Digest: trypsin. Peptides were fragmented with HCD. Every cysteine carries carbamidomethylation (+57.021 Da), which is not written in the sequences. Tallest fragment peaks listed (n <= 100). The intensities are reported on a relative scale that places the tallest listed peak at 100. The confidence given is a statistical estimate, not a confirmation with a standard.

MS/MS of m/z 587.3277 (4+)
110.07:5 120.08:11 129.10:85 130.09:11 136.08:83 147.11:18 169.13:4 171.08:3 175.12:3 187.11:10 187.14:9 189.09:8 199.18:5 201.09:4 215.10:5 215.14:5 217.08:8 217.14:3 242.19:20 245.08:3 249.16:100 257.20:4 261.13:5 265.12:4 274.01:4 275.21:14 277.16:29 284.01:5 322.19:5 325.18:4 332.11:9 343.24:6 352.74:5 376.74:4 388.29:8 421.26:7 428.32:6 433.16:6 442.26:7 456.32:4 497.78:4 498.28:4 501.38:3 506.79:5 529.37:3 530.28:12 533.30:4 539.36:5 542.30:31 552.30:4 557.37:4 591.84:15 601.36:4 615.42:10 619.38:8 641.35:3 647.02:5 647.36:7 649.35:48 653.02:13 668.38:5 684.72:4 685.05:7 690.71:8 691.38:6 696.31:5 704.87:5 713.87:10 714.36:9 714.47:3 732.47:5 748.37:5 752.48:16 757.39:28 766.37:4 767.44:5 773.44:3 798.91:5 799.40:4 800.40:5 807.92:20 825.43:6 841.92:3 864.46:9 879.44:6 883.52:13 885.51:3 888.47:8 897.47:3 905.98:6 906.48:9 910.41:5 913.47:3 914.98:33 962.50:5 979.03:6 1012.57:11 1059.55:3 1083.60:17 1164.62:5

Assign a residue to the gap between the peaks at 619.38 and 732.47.
Peak-to-peak difference 113.09; matches leucine or isoleucine (L/I), residue mass 113.08.

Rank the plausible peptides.
YIIKTITSEDVAEMHNILKK (prob. 0.99)

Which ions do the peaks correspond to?
110.07,Imm-H
129.10,y1-H2O
130.09,y1-NH3
136.08,Imm-Y
147.11,y1
171.08,internal TS-H2O
187.11,internal DV-CO
187.14,internal TI-CO
189.09,internal TS
201.09,internal AE
215.10,internal DV
215.14,internal TI
217.08,internal SE
242.19,internal IK
245.08,internal ED
249.16,a2
257.20,y2-H2O
275.21,y2
277.16,b2
332.11,internal SED
343.24,internal IKT
376.74,y6 2+
388.29,y3
433.16,internal TSED
442.26,y7 2+
456.32,internal IIKT
497.78,y8-H2O 2+
498.28,y8-NH3 2+
501.38,y4
506.79,y8 2+
533.30,y9-H2O 2+
542.30,y9 2+
591.84,y10 2+
615.42,y5
619.38,b5
649.35,y11 2+
653.02,y17 3+
690.71,y18 3+
704.87,y12-H2O 2+
713.87,y12 2+
732.47,b6
752.48,y6
757.39,y13 2+
798.91,y14-H2O 2+
799.40,y14-NH3 2+
807.92,y14 2+
864.46,y15 2+
883.52,y7
905.98,y16-H2O 2+
906.48,y16-NH3 2+
914.98,y16 2+
979.03,y17 2+
1012.57,y8
1083.60,y9
1164.62,b10

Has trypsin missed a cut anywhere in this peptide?
The sequence shows 2: after K4 and K19.

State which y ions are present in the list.
y1, y2, y3, y4, y5, y6, y7, y8, y9, y10, y11, y12, y13, y14, y15, y16, y17 and y18.

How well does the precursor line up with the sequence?
Calculated m/z 587.3239 implies an error of +6.5 ppm.

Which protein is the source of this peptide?
Phosphatidylinositol 5-phosphate 4-kinase type-2 alpha (PIP4K2A, P48426), residues 142 to 161.